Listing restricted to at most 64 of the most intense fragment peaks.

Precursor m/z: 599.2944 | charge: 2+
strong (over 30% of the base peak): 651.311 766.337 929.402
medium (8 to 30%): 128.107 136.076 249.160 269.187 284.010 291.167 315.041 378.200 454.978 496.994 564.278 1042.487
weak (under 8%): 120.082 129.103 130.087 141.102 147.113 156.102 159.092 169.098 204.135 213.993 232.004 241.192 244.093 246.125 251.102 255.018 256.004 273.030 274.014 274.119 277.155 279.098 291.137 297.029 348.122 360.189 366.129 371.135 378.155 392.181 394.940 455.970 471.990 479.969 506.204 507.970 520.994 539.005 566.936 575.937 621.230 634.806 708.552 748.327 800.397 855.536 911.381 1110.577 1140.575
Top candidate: [+42.0106]-LIYDSWSSGK
Confidence: confident
Formula: C55H80N12O18 | Calculated mass: 1196.5714 Da | Bonds covered: 9 of 9 | From protein: Ketimine reductase mu-crystallin (CRYM, Q14894) | Location: 305-314 | Organism: Homo sapiens | Precursor neutral mass: 1196.574 Da | Order taken from the database: none
Annotation: 128.107 a1, 129.103 y1-H2O, 130.087 y1-NH3, 136.076 Y immonium, 147.113 y1, 156.102 b1, 159.092 W immonium, 204.135 y2, 241.192 a2, 246.125 SW-CO internal, 249.160 IY-CO internal, 251.102 YD-CO internal, 269.187 b2, 274.119 SW internal, 277.155 IY internal, 279.098 YD internal, 291.167 y3, 348.122 YDS-H2O internal, 360.189 y4-H2O, 366.129 YDS internal, 378.200 y4, 392.181 IYD internal, 564.278 y5, 651.311 y6, 748.327 y7-H2O, 766.337 y7, 929.402 y8, 1042.487 y9

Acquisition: Sample organism: Homo sapiens. Proteolytic enzyme: trypsin. Precursors were fragmented using HCD.